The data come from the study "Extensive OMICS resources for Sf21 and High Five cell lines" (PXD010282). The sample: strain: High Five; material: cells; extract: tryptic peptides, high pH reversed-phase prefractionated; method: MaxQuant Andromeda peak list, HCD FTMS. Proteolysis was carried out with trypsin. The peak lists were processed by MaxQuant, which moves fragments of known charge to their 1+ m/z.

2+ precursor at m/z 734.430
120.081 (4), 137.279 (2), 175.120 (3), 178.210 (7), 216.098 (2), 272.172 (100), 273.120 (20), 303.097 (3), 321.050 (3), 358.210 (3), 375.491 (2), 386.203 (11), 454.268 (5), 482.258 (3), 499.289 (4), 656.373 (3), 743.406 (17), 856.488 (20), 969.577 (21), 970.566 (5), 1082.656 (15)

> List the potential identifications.
- TGNILLLSGVIDPR - 99%

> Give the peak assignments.
175.12 = y1 +R, 272.17 = y2 +P, 656.37 = y6, 743.41 = y7 +S, 856.49 = y8 +L, 969.58 = y9 +L, 1082.66 = y10 +L, 273.12 = b3 +TGN, 386.20 = b4 +I, 499.29 = b5 +L, 482.26 = b5-NH3, 358.21 = a4

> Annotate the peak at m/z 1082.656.
The ion at m/z 1082.656 is y10, corresponding to the last 10 residues (LLLSGVIDPR), charge 1+.

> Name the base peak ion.
That peak, m/z 272.172, is y2: the last 2 residues (PR), charge 1+.

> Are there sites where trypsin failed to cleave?
Count: 0.